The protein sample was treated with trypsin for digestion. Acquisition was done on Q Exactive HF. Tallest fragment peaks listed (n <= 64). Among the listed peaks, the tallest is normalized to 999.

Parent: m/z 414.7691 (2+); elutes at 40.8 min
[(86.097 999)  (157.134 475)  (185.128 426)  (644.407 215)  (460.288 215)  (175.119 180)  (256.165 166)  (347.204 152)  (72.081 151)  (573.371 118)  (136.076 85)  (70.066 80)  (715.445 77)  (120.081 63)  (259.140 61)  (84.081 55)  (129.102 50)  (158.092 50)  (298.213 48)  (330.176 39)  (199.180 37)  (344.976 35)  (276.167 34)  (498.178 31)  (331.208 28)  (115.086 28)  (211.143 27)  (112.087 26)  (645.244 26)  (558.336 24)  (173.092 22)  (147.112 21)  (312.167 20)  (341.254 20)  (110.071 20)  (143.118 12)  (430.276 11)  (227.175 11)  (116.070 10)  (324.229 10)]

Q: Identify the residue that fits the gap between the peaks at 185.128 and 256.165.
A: The gap amounts to 71.037; the matching residue is alanine (A) at residue mass 71.037.

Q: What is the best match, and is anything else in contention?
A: LAALIATR
Confidence: near certain
Other candidates: none

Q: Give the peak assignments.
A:
ion	m/z
y1	175.119
y2	276.167
y3	347.204
y4	460.288
y5	573.371
y6	644.407
y7	715.445
b2	185.128
b3	256.165
y1-NH3	158.092
y2-NH3	259.140
y3-NH3	330.176
a2	157.134
int AT	173.092
int LI-CO	199.180
int LI	227.175
int ALI	298.213
L/I immonium	86.097
R-NH3 immonium	112.087

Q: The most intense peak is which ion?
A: The ion at m/z 86.097 is L/I immonium, corresponding to the immonium ion of leucine or isoleucine.

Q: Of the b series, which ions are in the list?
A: b2 and b3.

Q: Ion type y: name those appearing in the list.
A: y1, y2, y3, y4, y5, y6 and y7.